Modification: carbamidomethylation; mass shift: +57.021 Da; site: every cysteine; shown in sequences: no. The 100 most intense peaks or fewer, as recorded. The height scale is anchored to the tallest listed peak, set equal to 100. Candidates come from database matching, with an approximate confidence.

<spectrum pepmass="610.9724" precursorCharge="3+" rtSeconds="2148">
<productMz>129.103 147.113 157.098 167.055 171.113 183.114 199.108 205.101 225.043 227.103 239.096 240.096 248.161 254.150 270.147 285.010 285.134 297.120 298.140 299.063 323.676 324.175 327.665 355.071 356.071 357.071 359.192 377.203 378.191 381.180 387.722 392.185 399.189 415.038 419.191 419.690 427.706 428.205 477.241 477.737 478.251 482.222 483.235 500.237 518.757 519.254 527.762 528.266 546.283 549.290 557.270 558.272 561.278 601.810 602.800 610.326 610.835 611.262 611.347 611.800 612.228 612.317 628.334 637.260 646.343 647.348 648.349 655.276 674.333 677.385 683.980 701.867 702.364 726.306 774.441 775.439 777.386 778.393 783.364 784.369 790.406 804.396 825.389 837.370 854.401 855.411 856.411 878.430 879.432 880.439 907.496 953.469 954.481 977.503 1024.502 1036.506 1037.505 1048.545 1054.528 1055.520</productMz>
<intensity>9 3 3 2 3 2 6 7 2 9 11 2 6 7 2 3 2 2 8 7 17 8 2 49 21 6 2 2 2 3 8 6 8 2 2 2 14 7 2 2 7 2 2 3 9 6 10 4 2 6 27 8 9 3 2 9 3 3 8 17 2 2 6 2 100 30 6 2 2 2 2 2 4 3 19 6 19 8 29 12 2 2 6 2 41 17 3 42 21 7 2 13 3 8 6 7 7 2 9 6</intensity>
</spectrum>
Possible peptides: {"KQNADPQ(+0.98)AVTMPATETK": "98%"}
Monoisotopic mass: 1829.8829 Da; Protein match: Melanoma-associated antigen D2 (MAGED2, Q9UNF1); Order not shown by the fragments: K1-D5
Assignments: y1-H2O+ 129.10, y1+ 147.11, int AV 171.11, int PQ(+0.98)-CO 199.11, int PQ(+0.98) 227.10, y2+ 248.16, int PAT 270.15, int PQ(+0.98)A 298.14, y6++ 323.68, y6++ iso1 324.18, b6++ 327.67, y3-H2O+ 359.19, y3+ 377.20, b7++ 392.19, int PATE 399.19, b8-NH3++ 419.19, b8-NH3++ iso1 419.69, b8++ 427.71, b8++ iso1 428.21, b9++ 477.24, b9++ iso1 477.74, y4+ 478.25, int PATET 500.24, b10-H2O++ 518.76, b10-H2O++ iso1 519.25, b10++ 527.76, b10++ iso1 528.27, y5+ 549.29, b5+ 557.27, b5+ iso1 558.27, y6-H2O+ 628.33, y6+ 646.34, y6+ iso1 647.35, y6+ iso2 648.35, y7+ 777.39, y7+ iso1 778.39, b7+ 783.36, b7+ iso1 784.37, b8-NH3+ 837.37, b8+ 854.40, b8+ iso1 855.41, b8+ iso2 856.41, y8+ 878.43, y8+ iso1 879.43, y8+ iso2 880.44, b9+ 953.47, y9+ 977.50, b10-H2O+ 1036.51, b10-NH3+ 1037.51, y10+ 1048.55, b10+ 1054.53

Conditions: Sample from Homo sapiens. The digestion used trypsin. Precursor fragmentation: HCD.